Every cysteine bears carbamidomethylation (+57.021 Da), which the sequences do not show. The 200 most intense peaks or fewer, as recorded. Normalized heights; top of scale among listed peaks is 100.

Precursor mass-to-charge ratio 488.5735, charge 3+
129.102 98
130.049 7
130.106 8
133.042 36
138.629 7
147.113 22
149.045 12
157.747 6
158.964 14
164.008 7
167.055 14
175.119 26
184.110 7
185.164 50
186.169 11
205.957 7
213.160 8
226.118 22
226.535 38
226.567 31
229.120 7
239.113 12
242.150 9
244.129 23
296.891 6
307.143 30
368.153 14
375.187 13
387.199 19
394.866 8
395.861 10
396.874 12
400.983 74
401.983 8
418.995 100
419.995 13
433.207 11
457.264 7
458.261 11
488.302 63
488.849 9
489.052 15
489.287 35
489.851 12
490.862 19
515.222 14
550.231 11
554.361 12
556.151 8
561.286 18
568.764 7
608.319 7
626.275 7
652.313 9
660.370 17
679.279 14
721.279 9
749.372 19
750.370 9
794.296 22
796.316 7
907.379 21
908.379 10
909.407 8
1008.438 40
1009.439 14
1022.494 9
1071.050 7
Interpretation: VIDKTLDENECK
Match confidence: high
Modified residues: only the fixed ones | Calculated mass: 1462.6974 Da | Matched intensity: 33% | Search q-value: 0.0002 | Precursor neutral mass: 1462.699 Da | Order not fixed by the main ion series: V1-I2, N9-E10
Ions assigned: y1 = 147.113; y2 = 307.143; y4 = 550.231; y5 = 679.279; y6 = 794.296; y7 = 907.379; y8 = 1008.438; y9(2+) = 568.764; y10(2+) = 626.275; b2 = 213.160; y1-H2O = 129.102; a2 = 185.164; int IDKT = 458.261; C(cam) immonium = 133.042; y1-H2O isotope = 130.106; a2 isotope = 186.169; y7 isotope = 908.379; y8 isotope = 1009.439

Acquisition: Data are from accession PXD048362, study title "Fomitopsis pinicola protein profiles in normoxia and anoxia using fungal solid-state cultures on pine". The origin of the sample is Fomitopsis pinicola. Proteins were proteolysed with trypsin. Acquisition was done on Orbitrap Exploris 480.